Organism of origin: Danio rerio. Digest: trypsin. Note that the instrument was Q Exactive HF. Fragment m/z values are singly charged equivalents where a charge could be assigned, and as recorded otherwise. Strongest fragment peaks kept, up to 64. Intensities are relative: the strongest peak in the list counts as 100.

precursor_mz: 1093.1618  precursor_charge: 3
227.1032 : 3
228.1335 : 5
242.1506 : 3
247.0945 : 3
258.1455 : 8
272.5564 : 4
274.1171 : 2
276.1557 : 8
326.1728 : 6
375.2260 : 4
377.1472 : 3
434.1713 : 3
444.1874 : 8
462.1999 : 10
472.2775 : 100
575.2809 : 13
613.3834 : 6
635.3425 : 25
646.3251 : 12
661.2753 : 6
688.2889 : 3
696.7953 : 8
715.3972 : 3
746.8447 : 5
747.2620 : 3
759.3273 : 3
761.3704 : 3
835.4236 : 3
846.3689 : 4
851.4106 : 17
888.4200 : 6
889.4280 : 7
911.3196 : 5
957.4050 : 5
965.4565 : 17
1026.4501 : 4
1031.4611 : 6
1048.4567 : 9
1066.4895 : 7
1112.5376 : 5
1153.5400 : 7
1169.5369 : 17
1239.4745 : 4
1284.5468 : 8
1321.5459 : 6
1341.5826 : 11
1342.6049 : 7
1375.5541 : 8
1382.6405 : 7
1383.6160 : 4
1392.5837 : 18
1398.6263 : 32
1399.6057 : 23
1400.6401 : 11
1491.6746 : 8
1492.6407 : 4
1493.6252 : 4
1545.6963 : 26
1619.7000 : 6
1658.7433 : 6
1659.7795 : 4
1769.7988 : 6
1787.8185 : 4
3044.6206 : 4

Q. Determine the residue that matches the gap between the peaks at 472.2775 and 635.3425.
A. The distance between the peaks is 163.0650, which fits the residue mass of tyrosine (Y), 163.0633.

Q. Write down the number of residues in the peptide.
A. Number of residues: 31.

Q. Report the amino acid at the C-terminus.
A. The residue is lysine (K).

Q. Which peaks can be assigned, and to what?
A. 276.1557 is y2 +EK | 375.2260 is y3 +V | 472.2775 is y4 +P | 635.3425 is y5 +Y | 851.4106 is y7 +SE | 965.4565 is y8 +N | 1112.5376 is y9 +F | 1169.5369 is y10 +G | 1341.5826 is y12 +GN[Deamidated] | 1398.6263 is y13 +G | 1545.6963 is y14 +F | 1658.7433 is y15 +I | 462.1999 is b5 | 575.2809 is b6 +I | 646.3251 is b7 +A | 888.4200 is b9 +NQ | 1048.4567 is b10 +C[Carbamidomethyl] | 1321.5459 is b13 +ASD | 1392.5837 is b14 +A | 1491.6746 is b15 +V | 1619.7000 is b16 +Q | 258.1455 is y2-H2O | 1769.7988 is y16-NH3 | 444.1874 is b5-H2O | 1375.5541 is b14-NH3 | 228.1335 is int(VQ) | 242.1506 is int(QI) | 326.1728 is int(PVE) | 377.1472 is int(FGGN[Deamidated]) | 889.4280 is b9 M+1

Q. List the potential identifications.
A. AFAGDIANQC[Carbamidomethyl]ASDAVQIFGGN[Deamidated]GFNSEYPVEK [0.95]

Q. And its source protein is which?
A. Medium-chain specific acyl-CoA dehydrogenase, mitochondrial (acadm, A2CG95), residues 364 to 394.

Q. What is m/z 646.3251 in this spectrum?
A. m/z 646.3251 is due to b7, that is, the first 7 residues (AFAGDIA), charge 1+.